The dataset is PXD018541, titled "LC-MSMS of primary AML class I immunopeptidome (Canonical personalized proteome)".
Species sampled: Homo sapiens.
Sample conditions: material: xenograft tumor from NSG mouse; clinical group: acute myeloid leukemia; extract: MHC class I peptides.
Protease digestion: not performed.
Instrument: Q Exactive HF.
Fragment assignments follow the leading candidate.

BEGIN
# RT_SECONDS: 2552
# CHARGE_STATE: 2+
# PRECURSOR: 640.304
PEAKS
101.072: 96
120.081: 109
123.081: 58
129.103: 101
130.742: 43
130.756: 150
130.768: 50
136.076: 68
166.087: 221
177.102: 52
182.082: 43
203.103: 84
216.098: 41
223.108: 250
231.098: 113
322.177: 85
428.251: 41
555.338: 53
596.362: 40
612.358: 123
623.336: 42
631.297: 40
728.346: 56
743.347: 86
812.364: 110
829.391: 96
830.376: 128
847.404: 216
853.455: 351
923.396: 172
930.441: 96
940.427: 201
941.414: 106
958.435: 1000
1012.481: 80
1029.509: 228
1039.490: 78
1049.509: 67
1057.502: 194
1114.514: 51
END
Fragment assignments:
m/z 101.072: imm. Q
m/z 120.081: imm. F
m/z 166.087: y1
m/z 203.103: a2
m/z 216.098: int(SQ)
m/z 223.108: y2
m/z 231.098: b2
m/z 322.177: y3
m/z 631.297: prec-H2O 2+
m/z 743.347: b6
m/z 812.364: b7-H2O
m/z 830.376: b7
m/z 930.441: a8
m/z 940.427: b8-H2O
m/z 941.414: b8-NH3
m/z 958.435: b8
m/z 1029.509: a9
m/z 1039.490: b9-H2O
m/z 1049.509: y9
m/z 1057.502: b9
m/z 1114.514: b10
Candidate: TEQRNNSQVGF
Posterior probability: 0.99
PTMs: none
Elemental formula: C52H82N18O20
Calculated monoisotopic mass: 1278.5953 Da
Cleavages seen: 6 of 10
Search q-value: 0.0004
Protein match: Selenocysteine insertion sequence-binding protein 2-like (SECISBP2L, Q93073)
Location: 338-348
Organism: Homo sapiens
Neutral mass: 1278.593 Da
Stretches of unproven order: T1-E2, Q3-N6